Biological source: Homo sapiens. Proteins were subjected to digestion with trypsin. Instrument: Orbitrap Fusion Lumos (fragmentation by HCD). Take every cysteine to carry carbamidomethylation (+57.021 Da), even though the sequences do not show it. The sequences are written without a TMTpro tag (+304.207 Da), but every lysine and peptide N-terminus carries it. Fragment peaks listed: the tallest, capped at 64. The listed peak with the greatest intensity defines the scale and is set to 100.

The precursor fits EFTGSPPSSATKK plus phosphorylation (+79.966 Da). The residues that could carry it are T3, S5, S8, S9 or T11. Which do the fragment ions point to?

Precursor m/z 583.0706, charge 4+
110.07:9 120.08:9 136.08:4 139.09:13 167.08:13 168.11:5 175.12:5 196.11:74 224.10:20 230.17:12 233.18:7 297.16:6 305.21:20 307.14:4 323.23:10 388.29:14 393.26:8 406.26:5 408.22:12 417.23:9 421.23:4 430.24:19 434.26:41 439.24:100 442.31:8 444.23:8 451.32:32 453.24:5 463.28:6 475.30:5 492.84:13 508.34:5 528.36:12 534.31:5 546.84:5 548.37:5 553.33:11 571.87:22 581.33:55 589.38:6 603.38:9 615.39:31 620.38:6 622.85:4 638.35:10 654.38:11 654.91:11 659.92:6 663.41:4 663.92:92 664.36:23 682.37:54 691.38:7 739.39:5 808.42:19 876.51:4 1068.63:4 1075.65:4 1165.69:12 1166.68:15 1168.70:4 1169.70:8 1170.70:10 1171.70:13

The position is S5, as in EFTGS[Phospho]PPSSATKK. Take b3 at 682.37 and b4 at 739.39: this evidence fits S5 and not T3. Take y8^3 at 475.30, y6^2 at 615.39 and y7^2 at 663.92: this evidence fits S5 and not S8. Checked against y5^2 at 571.87, y6^2 at 615.39 and y7^2 at 663.92: S5 fits, no fit for S9.

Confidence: firm
Matched peaks:
mz,ion
451.32,y1
442.31,y2^2
492.84,y3^2
528.36,y4^2
571.87,y5^2
615.39,y6^2
663.92,y7^2
475.30,y8^3
434.26,b1
581.33,b2
682.37,b3
739.39,b4
654.91,y7-H2O^2
664.36,b3-H2O
808.42,b5-H3PO4
406.26,a1
553.33,a2
654.38,a3
876.51,int PSSATK
120.08,imm(F)
305.21,intact tag